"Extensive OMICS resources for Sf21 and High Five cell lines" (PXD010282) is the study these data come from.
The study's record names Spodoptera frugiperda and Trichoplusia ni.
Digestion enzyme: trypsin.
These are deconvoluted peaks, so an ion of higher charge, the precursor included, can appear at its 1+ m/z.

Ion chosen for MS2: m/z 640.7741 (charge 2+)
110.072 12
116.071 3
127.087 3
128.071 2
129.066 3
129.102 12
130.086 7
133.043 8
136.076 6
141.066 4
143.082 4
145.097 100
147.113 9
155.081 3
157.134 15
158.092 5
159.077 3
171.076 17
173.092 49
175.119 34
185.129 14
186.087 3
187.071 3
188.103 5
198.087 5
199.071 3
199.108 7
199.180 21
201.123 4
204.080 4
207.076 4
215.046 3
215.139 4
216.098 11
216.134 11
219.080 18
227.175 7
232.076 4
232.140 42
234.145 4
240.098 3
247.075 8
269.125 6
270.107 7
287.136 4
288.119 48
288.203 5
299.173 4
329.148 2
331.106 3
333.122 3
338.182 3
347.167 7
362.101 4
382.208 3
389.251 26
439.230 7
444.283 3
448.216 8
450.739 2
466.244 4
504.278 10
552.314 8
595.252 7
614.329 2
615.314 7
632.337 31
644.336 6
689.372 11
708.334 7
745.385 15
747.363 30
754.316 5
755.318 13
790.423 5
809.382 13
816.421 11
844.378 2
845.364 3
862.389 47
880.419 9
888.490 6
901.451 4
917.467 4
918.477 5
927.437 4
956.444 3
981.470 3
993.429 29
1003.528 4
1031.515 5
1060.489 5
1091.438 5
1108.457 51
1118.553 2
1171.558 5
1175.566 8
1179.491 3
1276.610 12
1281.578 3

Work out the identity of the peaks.
y1 +R at 175.119, y2 +L at 288.203, y3 +T at 389.251, y4 +D at 504.278, y5 +Q at 632.337, y6 +D at 747.363, y7 +D at 862.389, y8 +M at 993.429, y9 +D at 1108.457, y10 +A at 1179.491, b2 +TA at 173.092, b3 +D at 288.119, y1-NH3 at 158.092, y5-H2O at 614.329, y5-NH3 at 615.314, y7-H2O at 844.378, y7-NH3 at 845.364, y9-NH3 at 1091.438, b2-H2O at 155.081, b3-H2O at 270.107, a2 at 145.097, internal-AD-CO at 159.077, internal-AD at 187.071, internal-TL at 215.139, internal-DM-CO at 219.080, internal-DM at 247.075, internal-DMD at 362.101

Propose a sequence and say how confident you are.
TADMDDQDTLR, confident

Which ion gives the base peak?
That peak, m/z 145.097, is a2: the first 2 residues (TA), charge 1+, minus CO.

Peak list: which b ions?
b2 and b3.